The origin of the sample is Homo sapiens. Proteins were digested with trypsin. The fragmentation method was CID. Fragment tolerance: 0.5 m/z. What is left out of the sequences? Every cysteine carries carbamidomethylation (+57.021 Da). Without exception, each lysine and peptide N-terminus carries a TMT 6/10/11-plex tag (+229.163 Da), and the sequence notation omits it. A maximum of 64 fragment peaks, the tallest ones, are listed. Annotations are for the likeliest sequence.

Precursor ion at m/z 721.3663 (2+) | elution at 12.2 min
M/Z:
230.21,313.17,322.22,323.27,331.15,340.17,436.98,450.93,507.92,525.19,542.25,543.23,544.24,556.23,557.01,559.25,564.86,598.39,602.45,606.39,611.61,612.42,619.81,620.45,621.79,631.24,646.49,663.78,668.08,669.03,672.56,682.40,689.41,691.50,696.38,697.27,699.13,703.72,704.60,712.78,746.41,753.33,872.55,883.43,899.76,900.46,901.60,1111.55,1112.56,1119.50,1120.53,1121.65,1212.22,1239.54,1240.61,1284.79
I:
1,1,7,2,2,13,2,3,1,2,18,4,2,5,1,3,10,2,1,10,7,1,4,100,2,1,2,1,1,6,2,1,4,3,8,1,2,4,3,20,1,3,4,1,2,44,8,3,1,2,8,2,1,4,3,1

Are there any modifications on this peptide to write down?
No reportable modification.

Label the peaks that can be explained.
542.25 y5+, 689.41 y6+ +F, 559.25 b3+ +TVE, 696.38 b4+ +H, 753.33 b5+ +G, 900.46 b6+ +F, 1239.54 b9+ +PNQ, 620.45 b9++, 525.19 y5-NH3+, 872.55 a6+, 543.23 y5+ isotope, 697.27 b4+ isotope, 901.60 b6+ isotope, 1240.61 b9+ isotope

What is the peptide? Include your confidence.
TVEHGFPNQPS (confident)

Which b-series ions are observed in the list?
b3, b4, b5, b6 and b9.

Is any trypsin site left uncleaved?
Count: 0.